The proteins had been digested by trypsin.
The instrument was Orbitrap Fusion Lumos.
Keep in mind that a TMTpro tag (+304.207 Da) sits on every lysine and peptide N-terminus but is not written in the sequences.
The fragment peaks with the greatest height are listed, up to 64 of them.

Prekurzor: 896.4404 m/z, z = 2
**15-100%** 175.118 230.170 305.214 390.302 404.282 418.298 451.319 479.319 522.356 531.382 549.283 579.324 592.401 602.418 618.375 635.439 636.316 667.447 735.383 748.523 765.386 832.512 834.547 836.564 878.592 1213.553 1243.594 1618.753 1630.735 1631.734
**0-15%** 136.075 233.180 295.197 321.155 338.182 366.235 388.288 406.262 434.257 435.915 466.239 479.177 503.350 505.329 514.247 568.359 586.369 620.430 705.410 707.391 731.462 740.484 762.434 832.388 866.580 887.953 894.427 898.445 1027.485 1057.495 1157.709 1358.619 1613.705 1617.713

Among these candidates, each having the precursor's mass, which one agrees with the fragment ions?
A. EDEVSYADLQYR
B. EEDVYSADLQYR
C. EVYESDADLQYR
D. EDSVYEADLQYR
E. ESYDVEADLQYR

Final answer: D, EDSVYEADLQYR. Compare the matched b and y ions: 11 for A, 9 for B, 9 for C, 16 for D and 11 for E.

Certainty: confident
Interpreted peaks: 175.12 -> y1 | 338.18 -> y2 | 466.24 -> y3 | 579.32 -> y4 | 765.39 -> y6 | 894.43 -> y7 | 1057.50 -> y8 | 1243.59 -> y10 | 1358.62 -> y11 | 434.26 -> b1 | 549.28 -> b2 | 636.32 -> b3 | 735.38 -> b4 | 898.45 -> b5 | 1027.49 -> b6 | 1213.55 -> b8 | 321.16 -> y2-NH3 | 406.26 -> a1 | 707.39 -> a4 | 479.18 -> int. YEAD | 136.08 -> imm. Y | 305.21 -> tag ion